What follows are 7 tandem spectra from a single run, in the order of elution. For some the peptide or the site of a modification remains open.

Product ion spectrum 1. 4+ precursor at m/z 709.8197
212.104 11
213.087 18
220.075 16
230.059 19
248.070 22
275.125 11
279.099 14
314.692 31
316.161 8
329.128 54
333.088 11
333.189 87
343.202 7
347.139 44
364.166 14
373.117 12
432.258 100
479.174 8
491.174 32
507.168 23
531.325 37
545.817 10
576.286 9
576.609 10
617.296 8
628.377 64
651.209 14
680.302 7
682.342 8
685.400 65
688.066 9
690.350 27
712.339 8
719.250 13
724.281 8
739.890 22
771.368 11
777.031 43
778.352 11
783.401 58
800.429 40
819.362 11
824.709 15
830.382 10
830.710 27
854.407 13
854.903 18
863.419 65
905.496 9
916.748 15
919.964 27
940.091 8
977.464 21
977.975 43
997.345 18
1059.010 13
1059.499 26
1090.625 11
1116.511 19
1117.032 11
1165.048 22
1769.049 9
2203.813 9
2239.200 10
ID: C[+57.0215]SVC[+57.0215]PDYDLC[+57.0215]SVC[+57.0215]EGKGLHRGHTK at M+1
Confidence: 99%
Monoisotopic mass: 2834.2357 Da
Intensity explained: 49%
Bonds covered: 13 of 23
Source protein: Sequestosome-1 (SQSTM1, Q13501)
Ion assignments:
internal PD	213.087
a2	220.075
b2-H2O	230.059
b2	248.070
internal DY	279.099
b3-H2O	329.128
b3	347.139
internal C[+57.0215]PD	373.117
a4	479.174
b4	507.168
y10^2	545.817
y12^2	690.350
b6	719.250
y13^2	739.890
y20^3	777.031
y14^2	783.401
y21^3	830.382
y21^3 M+1	830.710
y15-H2O^2	854.407
y15-NH3^2	854.903
y15^2	863.419
y8	905.496
y16^2	919.964
y17^2	977.464
y17^2 M+1	977.975
b8	997.345
y18^2	1059.010
y10	1090.625
y19^2	1116.511
y20^2	1165.048

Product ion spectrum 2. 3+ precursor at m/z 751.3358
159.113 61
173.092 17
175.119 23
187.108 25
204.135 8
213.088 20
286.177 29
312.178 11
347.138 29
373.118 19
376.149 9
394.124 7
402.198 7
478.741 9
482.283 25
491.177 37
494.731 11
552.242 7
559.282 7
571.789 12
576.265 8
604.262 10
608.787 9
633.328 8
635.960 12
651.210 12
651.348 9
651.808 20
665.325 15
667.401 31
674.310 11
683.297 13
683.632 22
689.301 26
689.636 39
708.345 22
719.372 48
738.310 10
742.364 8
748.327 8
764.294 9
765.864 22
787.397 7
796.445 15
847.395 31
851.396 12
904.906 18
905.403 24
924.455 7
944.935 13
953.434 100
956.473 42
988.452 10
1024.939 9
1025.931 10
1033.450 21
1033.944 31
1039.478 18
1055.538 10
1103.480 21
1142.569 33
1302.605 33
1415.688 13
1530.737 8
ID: SVC[+57.0215]PDYDLC[+57.0215]SVC[+57.0215]EGKGLHR
Confidence: 99%
Monoisotopic mass: 2250.9820 Da
Error: +1.6 ppm
Intensity explained: 70%
Bonds covered: 15 of 18
Source protein: Sequestosome-1 (SQSTM1, Q13501)
Specificity: one end was not made by the enzyme
Ion assignments:
a2	159.113
y1	175.119
b2	187.108
internal PD	213.088
y2	312.178
b3	347.138
internal C[+57.0215]PD	373.118
internal PDY	376.149
internal DYD	394.124
y8^2	478.741
y4	482.283
internal PDYD	491.177
y10^2	571.789
internal PDYDL	604.262
y16^3	635.960
y11^2	651.808
y6	667.401
y17^3	689.301
y17^3 M+1	689.636
y12^2	708.345
internal PDYDLC[+57.0215]	764.294
y13^2	765.864
y7	796.445
y14^2	847.395
y15^2	904.906
y15^2 M+1	905.403
y16^2	953.434
y8	956.473
y17-NH3^2	1024.939
y17^2	1033.450
y17^2 M+1	1033.944
y9	1055.538
y10	1142.569
y11	1302.605
y12	1415.688

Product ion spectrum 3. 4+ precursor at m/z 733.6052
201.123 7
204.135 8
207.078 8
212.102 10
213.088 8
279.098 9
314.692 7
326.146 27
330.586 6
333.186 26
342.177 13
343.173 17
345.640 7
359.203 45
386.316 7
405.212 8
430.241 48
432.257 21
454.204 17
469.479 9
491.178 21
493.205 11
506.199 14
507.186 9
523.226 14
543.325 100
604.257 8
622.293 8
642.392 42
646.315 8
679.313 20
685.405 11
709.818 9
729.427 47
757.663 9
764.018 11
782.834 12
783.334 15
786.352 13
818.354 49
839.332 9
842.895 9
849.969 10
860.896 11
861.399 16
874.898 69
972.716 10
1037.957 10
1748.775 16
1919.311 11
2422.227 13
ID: KETGFVESAESDHM[+15.9949]AIPGGNQSVLAPSR at M+1
Confidence: 80%
Ion assignments:
internal PGG	212.102
internal PGGN	326.146
y3-NH3	342.177
y3	359.203
internal TGFV	405.212
y4	430.241
internal PGGNQ	454.204
y5	543.325
y6	642.392
y7	729.427
b14^2	782.834
b14^2 M+1	783.334
b15^2	818.354
b8-NH3	861.399
b16^2	874.898
b16	1748.775

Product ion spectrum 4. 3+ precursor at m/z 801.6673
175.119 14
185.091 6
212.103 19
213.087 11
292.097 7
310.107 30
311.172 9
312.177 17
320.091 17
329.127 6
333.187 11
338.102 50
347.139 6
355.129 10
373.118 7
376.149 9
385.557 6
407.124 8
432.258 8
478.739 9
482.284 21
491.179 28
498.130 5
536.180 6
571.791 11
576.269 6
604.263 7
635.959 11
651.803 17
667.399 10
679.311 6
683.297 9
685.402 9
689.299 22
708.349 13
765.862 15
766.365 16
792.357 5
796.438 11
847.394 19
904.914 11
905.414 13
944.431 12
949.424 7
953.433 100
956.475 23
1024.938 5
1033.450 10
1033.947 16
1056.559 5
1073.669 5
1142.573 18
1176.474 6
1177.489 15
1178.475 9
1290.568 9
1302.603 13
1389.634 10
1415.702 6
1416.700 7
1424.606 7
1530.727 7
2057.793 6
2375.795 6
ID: C[+47.9847]SVC[+57.0215]PDYDLC[+57.0215]SVC[+57.0215]EGKGLHR
Confidence: 85%
Monoisotopic mass: 2401.9759 Da
Error: +1.7 ppm
Intensity explained: 75%
Bonds covered: 14 of 19
Source protein: Sequestosome-1 (SQSTM1, Q13501)
Ion assignments:
y1	175.119
internal PD-CO	185.091
internal PD	213.087
a3	310.107
y2	312.177
b3-H2O	320.091
internal SVC[+57.0215]-H2O	329.127
b3	338.102
internal SVC[+57.0215]	347.139
internal C[+57.0215]PD	373.118
internal PDY	376.149
y8^2	478.739
y4	482.284
internal PDYD	491.179
b4	498.130
internal C[+57.0215]PDY	536.180
y10^2	571.791
internal PDYDL	604.263
y11^2	651.803
y6	667.399
y17^3	689.299
y12^2	708.349
y13^2	765.862
y13^2 M+1	766.365
y7	796.438
y14^2	847.394
y15^2	904.914
y15^2 M+1	905.414
y16-H2O^2	944.431
y16^2	953.433
y8	956.475
y17-NH3^2	1024.938
y17^2	1033.450
y17^2 M+1	1033.947
y10	1142.573
y11	1302.603
y12	1415.702
y12 M+1	1416.700
y13	1530.727

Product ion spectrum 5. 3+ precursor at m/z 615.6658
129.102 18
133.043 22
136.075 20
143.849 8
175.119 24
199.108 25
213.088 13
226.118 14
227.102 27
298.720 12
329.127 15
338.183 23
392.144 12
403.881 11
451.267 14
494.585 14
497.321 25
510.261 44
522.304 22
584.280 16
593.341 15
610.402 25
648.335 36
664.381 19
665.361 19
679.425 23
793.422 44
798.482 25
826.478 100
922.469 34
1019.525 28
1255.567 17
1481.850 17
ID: RQVLLSEPEEAAALYR
Confidence: 99%
Monoisotopic mass: 1843.9792 Da
Error: -2.0 ppm
Intensity explained: 69%
Bonds covered: 11 of 15
Source protein: Acylamino-acid-releasing enzyme (APEH, P13798)
Specificity: one end was not made by the enzyme
Ion assignments:
imm Y	136.075
y1	175.119
internal EP-CO	199.108
internal EP	227.102
y2	338.183
y3	451.267
b4	497.321
y9^2	510.261
y4	522.304
y5	593.341
b5	610.402
y6	664.381
b6-H2O	679.425
y7	793.422
a7	798.482
b7	826.478
y8	922.469
y9	1019.525

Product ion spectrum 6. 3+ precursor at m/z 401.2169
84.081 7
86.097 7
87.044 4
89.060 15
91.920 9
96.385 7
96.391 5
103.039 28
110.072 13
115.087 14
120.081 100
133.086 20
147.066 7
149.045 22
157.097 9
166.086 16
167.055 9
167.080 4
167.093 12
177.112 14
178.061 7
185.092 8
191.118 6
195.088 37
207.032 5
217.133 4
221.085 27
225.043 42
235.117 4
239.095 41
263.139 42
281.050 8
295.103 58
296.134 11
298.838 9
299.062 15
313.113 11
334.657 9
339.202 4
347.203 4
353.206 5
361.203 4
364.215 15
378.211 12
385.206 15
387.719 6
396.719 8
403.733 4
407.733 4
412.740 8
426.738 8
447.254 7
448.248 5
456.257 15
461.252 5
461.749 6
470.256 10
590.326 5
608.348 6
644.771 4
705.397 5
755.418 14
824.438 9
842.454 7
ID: GHTKLAFPSPF
Confidence: 99%
Monoisotopic mass: 1200.6291 Da
Error: -0.2 ppm
Intensity explained: 35%
Bonds covered: 7 of 10
Source protein: Sequestosome-1 (SQSTM1, Q13501)
Specificity: one end was not made by the enzyme
Ion assignments:
imm K-NH3	84.081
imm L/I	86.097
imm H	110.072
imm F	120.081
y1	166.086
a2	167.093
b2	195.088
y2	263.139
b3	296.134
b7^2	378.211
b8^2	426.738
b9-H2O^2	461.252
b9^2	470.256
b6	608.348
b7	755.418

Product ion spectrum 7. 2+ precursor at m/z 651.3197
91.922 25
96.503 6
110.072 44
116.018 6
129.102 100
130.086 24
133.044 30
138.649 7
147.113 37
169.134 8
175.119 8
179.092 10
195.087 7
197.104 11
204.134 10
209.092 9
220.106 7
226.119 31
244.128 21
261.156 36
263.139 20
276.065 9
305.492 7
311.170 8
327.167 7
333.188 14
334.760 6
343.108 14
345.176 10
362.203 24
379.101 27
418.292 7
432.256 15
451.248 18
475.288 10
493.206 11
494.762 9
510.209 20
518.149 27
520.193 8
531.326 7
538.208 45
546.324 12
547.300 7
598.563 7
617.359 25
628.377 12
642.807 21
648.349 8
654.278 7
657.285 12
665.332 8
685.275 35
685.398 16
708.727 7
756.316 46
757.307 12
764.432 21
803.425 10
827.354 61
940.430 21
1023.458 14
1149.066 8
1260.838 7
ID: C[+39.9949]GLSHFAALTNK
Confidence: 70%
Ion assignments:
imm H	110.072
a1	116.018
y1-H2O	129.102
y1-NH3	130.086
y1	147.113
y2-NH3	244.128
y2	261.156
y3-NH3	345.176
y3	362.203
y8^2	451.248
y4	475.288
y9^2	494.762
a5	510.209
b5-H2O	520.193
b5	538.208
y5	546.324
y6	617.359
precursor-NH3^2	642.807
a6	657.285
b6	685.275
b7	756.316
y7	764.432
b8	827.354
b9	940.430
b10-H2O	1023.458

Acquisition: Sample source (organism): Homo sapiens. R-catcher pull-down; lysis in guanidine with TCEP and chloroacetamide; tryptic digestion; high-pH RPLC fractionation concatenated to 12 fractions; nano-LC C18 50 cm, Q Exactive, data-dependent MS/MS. Experimental condition: material: cell line lysate, R-catcher-enriched proteins; treatment: R-catcher pull-down (N-terminal arginylation binder); extract: whole-protein tryptic digest, high-pH RPLC fractionated; fraction: high-pH fraction 12. Proteins were digested with trypsin. Spectra from Q Exactive, fragmentation method HCD.